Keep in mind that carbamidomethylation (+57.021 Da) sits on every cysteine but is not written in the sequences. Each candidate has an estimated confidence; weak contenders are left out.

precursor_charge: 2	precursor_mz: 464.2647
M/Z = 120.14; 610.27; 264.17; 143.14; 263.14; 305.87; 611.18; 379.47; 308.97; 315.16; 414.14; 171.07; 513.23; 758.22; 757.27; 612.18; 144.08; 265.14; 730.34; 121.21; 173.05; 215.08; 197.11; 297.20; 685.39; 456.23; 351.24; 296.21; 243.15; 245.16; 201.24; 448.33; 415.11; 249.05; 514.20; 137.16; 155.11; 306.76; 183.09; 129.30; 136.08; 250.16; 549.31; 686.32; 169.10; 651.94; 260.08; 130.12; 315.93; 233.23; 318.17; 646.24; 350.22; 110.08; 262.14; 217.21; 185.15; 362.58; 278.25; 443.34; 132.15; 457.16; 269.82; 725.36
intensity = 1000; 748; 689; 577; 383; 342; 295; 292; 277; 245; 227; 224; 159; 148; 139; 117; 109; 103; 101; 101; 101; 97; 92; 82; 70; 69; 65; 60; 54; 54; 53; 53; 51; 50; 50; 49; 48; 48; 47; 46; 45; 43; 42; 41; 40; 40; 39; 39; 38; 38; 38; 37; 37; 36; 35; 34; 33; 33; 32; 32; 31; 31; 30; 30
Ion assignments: 155.11 (y(1) +K[Label:13C(6)15N(2)]), 315.16 (y(2) +C), 414.14 (y(3) +V), 513.23 (y(4) +V), 610.27 (y(5) +P), 305.87 (y(5)++), 757.27 (y(6) +F), 379.47 (y(6)++), 171.07 (b(2) +GI), 318.17 (b(3) +F), 143.14 (a(2)), 120.14 (immonium F), 611.18 (y(5) iso1)
Best match: GIFPVVCK[Label:13C(6)15N(2)], very high
Modifications: a heavy SILAC label on K8
Formula: C37[13C]6H70N8[15N]2O10S
Mass error: +1.0 ppm
Intensity explained: 52%
Bond coverage: 6 of 7
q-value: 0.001
Protein match: Pyruvate kinase (PKM, A0A0B8S031)
Location: 468-475
Measured neutral mass: 926.515 Da
Residues whose order the peaks leave open: G1-I2

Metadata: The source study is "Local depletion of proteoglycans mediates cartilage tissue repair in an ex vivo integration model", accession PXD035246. The sample material stems from Sus scrofa domesticus. Sample conditions: material: articular cartilage explant; medium: SILAC DMEM with 10% dialyzed FBS, heavy arginine and lysine. Digested with trypsin. Spectra were recorded on Orbitrap Fusion Lumos using HCD fragmentation. Low-resolution MS/MS; allow 0.5 m/z on fragment masses.